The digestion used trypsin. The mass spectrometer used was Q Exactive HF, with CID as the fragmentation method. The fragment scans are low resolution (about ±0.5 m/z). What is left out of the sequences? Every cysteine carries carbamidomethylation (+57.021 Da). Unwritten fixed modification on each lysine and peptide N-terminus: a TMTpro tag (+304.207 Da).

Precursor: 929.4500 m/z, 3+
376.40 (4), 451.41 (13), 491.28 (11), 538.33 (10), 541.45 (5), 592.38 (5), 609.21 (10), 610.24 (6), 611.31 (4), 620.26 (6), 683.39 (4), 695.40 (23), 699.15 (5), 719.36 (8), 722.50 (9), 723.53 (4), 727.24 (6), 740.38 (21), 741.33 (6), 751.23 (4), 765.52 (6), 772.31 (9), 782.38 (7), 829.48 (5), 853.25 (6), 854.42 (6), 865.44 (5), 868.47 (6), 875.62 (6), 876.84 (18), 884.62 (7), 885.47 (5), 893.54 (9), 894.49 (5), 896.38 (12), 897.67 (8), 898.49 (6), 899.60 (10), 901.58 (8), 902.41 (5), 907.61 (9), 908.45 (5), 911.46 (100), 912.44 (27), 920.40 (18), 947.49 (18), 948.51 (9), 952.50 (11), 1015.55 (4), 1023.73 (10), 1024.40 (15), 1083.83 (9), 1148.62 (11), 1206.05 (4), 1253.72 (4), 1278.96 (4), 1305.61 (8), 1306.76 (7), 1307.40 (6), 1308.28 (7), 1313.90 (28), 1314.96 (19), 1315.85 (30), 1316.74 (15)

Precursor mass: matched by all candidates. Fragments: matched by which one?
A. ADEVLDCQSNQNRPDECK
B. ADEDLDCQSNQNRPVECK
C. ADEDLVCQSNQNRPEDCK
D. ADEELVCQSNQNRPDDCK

A
In terms of matched b and y ions, the counts are 14 for A, 11 for B, 11 for C and 8 for D.

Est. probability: 0.99
Peak identities:
  451.41 y(1)
  491.28 b(2)
  592.38 a(3)
  620.26 b(3)
  719.36 b(4)
  740.38 y(3)
  741.33 y(3) isotope
  911.46 y(12)-H2O^2
  920.40 y(12)^2
  947.49 b(6)
  948.51 b(6) isotope
  952.50 y(5)
  1024.40 b(15)^2
  1083.83 y(15)^2
  1148.62 y(16)^2
  1206.05 y(17)^2
  1305.61 b(9)-NH3
  1306.76 b(9)-NH3 isotope